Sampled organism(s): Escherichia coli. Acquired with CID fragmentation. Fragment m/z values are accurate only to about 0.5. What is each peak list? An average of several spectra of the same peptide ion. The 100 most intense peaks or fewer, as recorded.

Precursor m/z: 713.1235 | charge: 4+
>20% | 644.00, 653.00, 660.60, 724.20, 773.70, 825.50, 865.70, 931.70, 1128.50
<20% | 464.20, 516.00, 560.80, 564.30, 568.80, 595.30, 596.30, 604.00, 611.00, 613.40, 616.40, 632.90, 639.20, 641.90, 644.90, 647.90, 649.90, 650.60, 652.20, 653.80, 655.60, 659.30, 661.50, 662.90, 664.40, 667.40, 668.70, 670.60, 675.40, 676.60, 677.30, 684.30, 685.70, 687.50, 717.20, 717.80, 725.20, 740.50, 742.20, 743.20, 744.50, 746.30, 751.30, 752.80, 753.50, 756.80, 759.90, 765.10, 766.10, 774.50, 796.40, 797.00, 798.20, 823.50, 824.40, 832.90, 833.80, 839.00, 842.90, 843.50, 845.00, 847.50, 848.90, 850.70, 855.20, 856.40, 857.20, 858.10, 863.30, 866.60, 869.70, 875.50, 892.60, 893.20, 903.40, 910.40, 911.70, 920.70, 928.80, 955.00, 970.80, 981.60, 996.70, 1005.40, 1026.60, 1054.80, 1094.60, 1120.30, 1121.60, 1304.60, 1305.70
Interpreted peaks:
773.70 b14^2+
653.00 y12^2+
1128.50 b21^2+
865.70 b16^2+
724.20 y6
660.60 b12^2+
717.20 b13^2+
560.80 y10^2+
595.30 y5
910.40 y8
604.00 b11^2+
970.80 b18^2+
1120.30 y10
1305.70 y12 isotope
1304.60 y12
823.50 y7
725.20 y6 isotope
464.20 y4
596.30 y5 isotope
616.40 b5
824.40 y7 isotope
Candidate: VQQM[Oxidation]IHPGVEALLLPSPISVEMSAMR
Confidence: 0.99
Modified residues: oxidation on M4 | Chemical formula: C124H209N33O37S3 | Intensity explained: 45% | Protein's organism: Escherichia coli